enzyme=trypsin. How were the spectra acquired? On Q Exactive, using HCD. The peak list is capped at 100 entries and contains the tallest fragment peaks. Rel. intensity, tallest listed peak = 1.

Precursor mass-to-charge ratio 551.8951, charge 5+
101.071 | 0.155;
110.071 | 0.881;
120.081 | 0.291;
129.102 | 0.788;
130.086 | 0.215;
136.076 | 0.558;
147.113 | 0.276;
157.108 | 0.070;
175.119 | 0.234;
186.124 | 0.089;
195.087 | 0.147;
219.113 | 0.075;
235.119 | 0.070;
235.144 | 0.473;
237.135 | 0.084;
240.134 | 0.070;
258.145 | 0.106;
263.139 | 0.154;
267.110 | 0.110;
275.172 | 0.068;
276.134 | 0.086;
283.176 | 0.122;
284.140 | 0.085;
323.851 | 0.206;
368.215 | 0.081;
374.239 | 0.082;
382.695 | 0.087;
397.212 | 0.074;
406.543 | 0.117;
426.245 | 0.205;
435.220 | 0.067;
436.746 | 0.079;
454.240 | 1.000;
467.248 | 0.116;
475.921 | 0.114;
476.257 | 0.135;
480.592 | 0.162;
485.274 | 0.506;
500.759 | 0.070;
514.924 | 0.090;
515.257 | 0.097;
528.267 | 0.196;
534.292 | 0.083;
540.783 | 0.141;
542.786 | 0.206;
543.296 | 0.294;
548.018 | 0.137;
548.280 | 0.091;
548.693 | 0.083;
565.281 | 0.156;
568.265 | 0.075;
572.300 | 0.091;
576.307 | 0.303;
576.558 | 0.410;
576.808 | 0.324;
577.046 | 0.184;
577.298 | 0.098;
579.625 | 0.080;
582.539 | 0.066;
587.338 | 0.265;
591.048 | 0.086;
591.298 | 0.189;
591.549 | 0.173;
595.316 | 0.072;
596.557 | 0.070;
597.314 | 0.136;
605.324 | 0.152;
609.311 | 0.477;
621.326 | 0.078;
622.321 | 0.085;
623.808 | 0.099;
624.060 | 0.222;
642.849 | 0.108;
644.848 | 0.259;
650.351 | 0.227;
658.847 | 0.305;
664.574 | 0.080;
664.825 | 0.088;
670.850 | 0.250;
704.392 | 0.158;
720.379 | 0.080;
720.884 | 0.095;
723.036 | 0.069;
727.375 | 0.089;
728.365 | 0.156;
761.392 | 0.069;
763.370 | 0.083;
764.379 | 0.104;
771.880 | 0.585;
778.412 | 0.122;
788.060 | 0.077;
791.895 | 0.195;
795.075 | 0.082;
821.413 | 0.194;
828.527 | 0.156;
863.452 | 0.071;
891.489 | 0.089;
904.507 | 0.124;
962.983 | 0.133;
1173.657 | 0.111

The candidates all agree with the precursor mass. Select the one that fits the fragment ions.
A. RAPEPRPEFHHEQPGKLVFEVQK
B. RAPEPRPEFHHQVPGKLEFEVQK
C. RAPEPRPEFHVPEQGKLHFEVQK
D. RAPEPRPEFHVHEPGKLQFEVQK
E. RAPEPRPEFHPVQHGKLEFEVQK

Select D (RAPEPRPEFHVHEPGKLQFEVQK). Match counts for b and y ions: 9 for A, 9 for B, 15 for C, 21 for D and 9 for E.

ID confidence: 0.99
Labelled peaks: 101.071 [imm. Q], 110.071 [imm. H], 120.081 [imm. F], 129.102 [y1-H2O], 130.086 [y1-NH3], 147.113 [y1], 219.113 [b4-NH3 2+], 258.145 [y2-NH3], 275.172 [y2], 283.176 [int PGK], 374.239 [y3], 406.543 [b10 3+], 426.245 [a4], 454.240 [b4], 467.248 [b8 2+], 480.592 [y12 3+], 485.274 [y4-H2O], 528.267 [b13 3+], 540.783 [b9 2+], 579.625 [b15 3+], 587.338 [y10 2+], 609.311 [b10 2+], 622.321 [b16 3+], 642.849 [y11-H2O 2+], 650.351 [y5], 658.847 [b11 2+], 720.379 [y12 2+], 720.884 [y12 2+ iso1], 727.375 [b12 2+], 764.379 [int PRPEFH], 778.412 [y6], 791.895 [b13 2+], 891.489 [y7], 1173.657 [y10]